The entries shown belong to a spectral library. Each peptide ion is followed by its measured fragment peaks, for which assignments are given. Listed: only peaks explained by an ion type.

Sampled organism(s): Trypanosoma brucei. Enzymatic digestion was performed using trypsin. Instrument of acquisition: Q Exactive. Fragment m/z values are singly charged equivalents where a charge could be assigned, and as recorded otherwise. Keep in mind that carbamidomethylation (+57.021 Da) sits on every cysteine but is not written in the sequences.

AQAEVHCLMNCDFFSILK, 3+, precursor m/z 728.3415
101.072   324 [immonium Q], 102.056   157 [immonium E], 104.054   274 [immonium M], 110.072   501 [immonium H], 120.081   1000 [immonium F], 129.103   412 [y1-H2O],
130.087   275 [y1-NH3], 147.113   557 [y1], 183.077   541 [b2-NH3], 200.103   807 [b2], 260.198   346 [y2], 460.315   237 [y4],
607.384   211 [y5], 754.456   229 [y6], 796.340   188 [b7], 869.484   303 [y7], 881.431   161 [a8], 909.427   183 [b8],
1143.548   341 [y9], 1983.915   467 [y16]
Conf.: high, 99%

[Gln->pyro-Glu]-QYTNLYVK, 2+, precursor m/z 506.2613
101.071   74 [immonium Q], 129.103   485 [y1-H2O], 130.087   622 [y1-NH3], 136.076   834 [immonium Y], 147.113   1000 [y1], 198.088   77 [int. TN-H2O],
200.140   94 [int. NL-CO], 216.098   325 [int. TN], 228.134   95 [int. NL], 235.145   175 [int. YV-CO], 246.181   501 [y2], 247.108   757 [a2],
249.159   54 [int. LY-CO], 263.139   54 [int. YV], 275.103   159 [b2], 277.155   114 [int. LY], 329.182   127 [int. TNL], 358.141   85 [b3-H2O],
376.152   198 [b3], 391.197   134 [int. NLY], 409.245   542 [y3], 472.186   215 [b4-H2O], 473.171   182 [b4-NH3], 490.193   178 [b4],
522.329   397 [y4], 585.266   85 [b5-H2O], 586.257   61 [b5-NH3], 603.277   391 [b5], 619.346   153 [y5-NH3], 636.373   368 [y5],
720.389   63 [y6-NH3], 737.421   285 [y6]
Conf.: high, 99%

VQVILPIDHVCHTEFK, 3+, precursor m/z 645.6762
101.072   83 [immonium Q], 102.056   101 [immonium E], 110.072   142 [immonium H], 120.081   255 [immonium F], 129.103   328 [y1-H2O], 130.087   83 [y1-NH3],
147.113   128 [y1], 200.140   78 [a2], 211.108   174 [b2-NH3], 228.135   531 [b2], 294.181   127 [y2], 326.171   137 [int. PID],
327.204   94 [b3], 529.255   79 [y8^2], 821.368   88 [y6], 1057.487   91 [y8], 1172.514   56 [y9], 1364.643   134 [y11-H2O],
1382.656   1000 [y11], 1495.742   226 [y12], 1707.891   104 [y14], 1817.931   62 [y15-H2O]
Conf.: high, 99%

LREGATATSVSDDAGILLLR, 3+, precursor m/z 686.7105
102.055   97 [immonium E], 143.118   49 [int. GI-CO], 159.113   107 [int. SV-CO], 169.097   122 [int. SV-H2O], 171.112   59 [int. GI], 175.119   333 [y1],
187.072   60 [int. EG], 187.108   104 [int. SV], 203.067   56 [int. SD], 288.204   118 [y2], 341.186   95 [b7-H2O^2], 401.287   143 [y3],
514.373   429 [y4], 627.452   70 [y5], 684.477   729 [y6], 755.513   435 [y7], 782.408   67 [b8-H2O], 800.430   166 [b8],
869.448   577 [b9-H2O], 887.464   452 [b9], 985.568   247 [y9], 1072.598   1000 [y10], 1170.574   78 [b12-H2O]
Conf.: high, 99%